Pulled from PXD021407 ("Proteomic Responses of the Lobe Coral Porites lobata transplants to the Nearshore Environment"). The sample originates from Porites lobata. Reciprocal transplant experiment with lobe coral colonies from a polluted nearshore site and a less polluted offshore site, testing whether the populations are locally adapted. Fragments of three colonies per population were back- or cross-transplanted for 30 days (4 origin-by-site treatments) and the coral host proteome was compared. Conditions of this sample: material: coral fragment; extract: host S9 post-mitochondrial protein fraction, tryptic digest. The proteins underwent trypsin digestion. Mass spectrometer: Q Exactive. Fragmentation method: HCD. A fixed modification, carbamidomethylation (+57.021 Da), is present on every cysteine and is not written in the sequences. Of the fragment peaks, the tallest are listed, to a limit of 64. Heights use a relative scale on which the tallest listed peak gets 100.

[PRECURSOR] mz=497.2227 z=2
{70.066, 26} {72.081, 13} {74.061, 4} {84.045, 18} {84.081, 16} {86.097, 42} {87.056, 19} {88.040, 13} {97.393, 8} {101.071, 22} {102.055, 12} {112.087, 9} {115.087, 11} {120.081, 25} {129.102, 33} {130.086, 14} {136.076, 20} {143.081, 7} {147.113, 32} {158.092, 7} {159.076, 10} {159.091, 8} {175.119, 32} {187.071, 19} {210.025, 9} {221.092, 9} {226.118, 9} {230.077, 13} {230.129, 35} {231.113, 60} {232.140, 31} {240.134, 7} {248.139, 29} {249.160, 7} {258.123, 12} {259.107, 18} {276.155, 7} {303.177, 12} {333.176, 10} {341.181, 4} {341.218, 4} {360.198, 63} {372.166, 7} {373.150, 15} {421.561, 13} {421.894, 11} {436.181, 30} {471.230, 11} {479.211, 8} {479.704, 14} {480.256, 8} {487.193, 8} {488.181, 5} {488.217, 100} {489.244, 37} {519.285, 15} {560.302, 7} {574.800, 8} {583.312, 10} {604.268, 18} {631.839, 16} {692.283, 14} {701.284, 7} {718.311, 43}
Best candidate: QFNDEGAGR (confidence 0.99)
Modified residues: none
Error: -0.3 ppm
Explained intensity: 53%
Cleavages seen: 7 of 8
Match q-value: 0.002
Neutral mass: 992.431 Da
Specificity: one end was not made by the enzyme
Peak annotations:
E-H2O immonium 84.045
N immonium 87.056
D immonium 88.040
a1 101.071
E immonium 102.055
R-NH3 immonium 112.087
F immonium 120.081
y1-NH3 158.092
int EG-CO 159.076
y1 175.119
int EG 187.071
int ND 230.077
y2 232.140
a2 248.139
b2-H2O 258.123
b2-NH3 259.107
y3 303.177
y4 360.198
b3-H2O 372.166
b3-NH3 373.150
y5-H2O 471.230
b4-H2O 487.193
b4-NH3 488.181
prec-H2O++ 488.217
y5 489.244
y6 604.268
y7-NH3 701.284
y7 718.311